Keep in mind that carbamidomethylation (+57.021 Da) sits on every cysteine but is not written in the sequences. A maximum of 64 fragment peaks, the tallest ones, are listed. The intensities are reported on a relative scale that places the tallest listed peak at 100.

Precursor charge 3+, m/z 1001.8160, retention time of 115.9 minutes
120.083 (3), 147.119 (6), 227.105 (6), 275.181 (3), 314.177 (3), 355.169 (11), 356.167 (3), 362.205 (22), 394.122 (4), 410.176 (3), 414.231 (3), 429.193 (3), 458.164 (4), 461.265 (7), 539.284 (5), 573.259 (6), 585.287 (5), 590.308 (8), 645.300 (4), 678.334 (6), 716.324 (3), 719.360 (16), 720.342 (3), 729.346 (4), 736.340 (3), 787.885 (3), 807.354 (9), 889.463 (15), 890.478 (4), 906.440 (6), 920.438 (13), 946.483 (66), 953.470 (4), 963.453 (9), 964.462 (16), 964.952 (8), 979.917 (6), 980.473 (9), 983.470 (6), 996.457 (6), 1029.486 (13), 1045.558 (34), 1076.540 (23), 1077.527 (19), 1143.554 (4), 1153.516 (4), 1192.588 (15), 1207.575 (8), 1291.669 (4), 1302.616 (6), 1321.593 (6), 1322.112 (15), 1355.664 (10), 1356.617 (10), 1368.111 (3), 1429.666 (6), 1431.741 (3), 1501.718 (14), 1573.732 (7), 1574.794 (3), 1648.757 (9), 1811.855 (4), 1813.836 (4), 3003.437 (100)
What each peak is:
  362.205 y3 +SQK
  461.265 y4 +V
  590.308 y5 +E
  719.360 y6 +E
  889.463 y8 +GI
  946.483 y9 +G
  1045.558 y10 +V
  1192.588 y11 +M(+15.99)
  1355.664 y12 +Y
  678.334 y12^2
  1573.732 y14 +AF
  964.462 y17^2 +PEQ
  963.453 b9
  1076.540 b10 +L
  1302.616 b12 +PE
  1501.718 b14 +QA
  1648.757 b15 +F
  1811.855 b16 +Y
  906.440 b16^2
  1029.486 b18^2 +M(+15.99)V
  1207.575 b22^2
  1813.836 y16-NH3
  1356.617 b25-NH3^2
  3003.437 p
  227.105 int PE
  410.176 int YM(+15.99)V
  120.083 Imm-F
Best match: GVLDGKYDDLPEQAFYM(+15.99)VGGIEEVSQK, 99%
Backbone bonds with an ion: 14 of 26
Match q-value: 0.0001
Residues the ladder does not order: G1-D9, P11-E12, G20-I21, S25-K27

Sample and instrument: The study looks for phosphoproteins that act downstream of SnRK2 protein kinases in abscisic acid (ABA) signalling in the moss Physcomitrella patens. Phosphoproteomes of a SnRK2 quadruple knockout mutant were measured by label-free LC-MS/MS, presumably alongside wild type. Sample details: organism: Physcomitrella patens. Enzyme used for proteolysis: trypsin. Mass spectrometer: TripleTOF 5600.